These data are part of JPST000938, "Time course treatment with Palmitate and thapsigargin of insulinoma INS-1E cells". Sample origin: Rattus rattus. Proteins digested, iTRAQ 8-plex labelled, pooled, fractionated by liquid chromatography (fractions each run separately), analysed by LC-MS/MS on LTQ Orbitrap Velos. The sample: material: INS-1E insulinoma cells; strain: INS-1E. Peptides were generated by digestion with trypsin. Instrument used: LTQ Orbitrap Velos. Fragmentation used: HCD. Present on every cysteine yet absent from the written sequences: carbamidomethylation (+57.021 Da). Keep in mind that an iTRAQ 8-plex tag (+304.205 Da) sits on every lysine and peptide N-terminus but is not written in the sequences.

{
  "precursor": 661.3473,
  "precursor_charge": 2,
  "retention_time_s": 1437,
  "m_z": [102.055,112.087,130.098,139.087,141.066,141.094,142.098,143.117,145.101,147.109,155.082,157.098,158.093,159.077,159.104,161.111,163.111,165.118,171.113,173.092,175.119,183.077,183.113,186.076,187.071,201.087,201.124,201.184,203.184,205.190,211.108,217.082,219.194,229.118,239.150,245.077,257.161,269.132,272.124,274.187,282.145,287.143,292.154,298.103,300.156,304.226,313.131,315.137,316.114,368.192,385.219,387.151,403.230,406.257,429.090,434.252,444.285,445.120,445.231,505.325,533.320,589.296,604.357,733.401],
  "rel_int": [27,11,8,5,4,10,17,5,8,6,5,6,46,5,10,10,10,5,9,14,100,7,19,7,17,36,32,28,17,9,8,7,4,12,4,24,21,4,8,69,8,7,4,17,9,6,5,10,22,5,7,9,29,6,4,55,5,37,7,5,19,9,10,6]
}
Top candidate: EVAEADEVR (confidence 0.99)
PTMs: only the fixed ones
Calculated monoisotopic mass: 1320.6828 Da
Explained intensity: 52%
Bonds covered: 7 of 8
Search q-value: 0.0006
Residues whose order the peaks leave open: A5-D6
Peak labels: 102.055 [E immonium]; 112.087 [R-NH3 immonium]; 158.093 [y1-NH3]; 175.119 [y1]; 257.161 [y2-NH3]; 272.124 [int(AEA)]; 274.187 [y2]; 282.145 [int(VAE-H2O)]; 298.103 [int(EAD-H2O)]; 300.156 [int(VAE)]; 316.114 [int(EAD)]; 385.219 [y3-H2O]; 387.151 [int(AEAD)]; 403.230 [y3]; 406.257 [a1]; 434.252 [b1]; 505.325 [a2]; 533.320 [b2]; 589.296 [y5]; 604.357 [b3]; 733.401 [b4]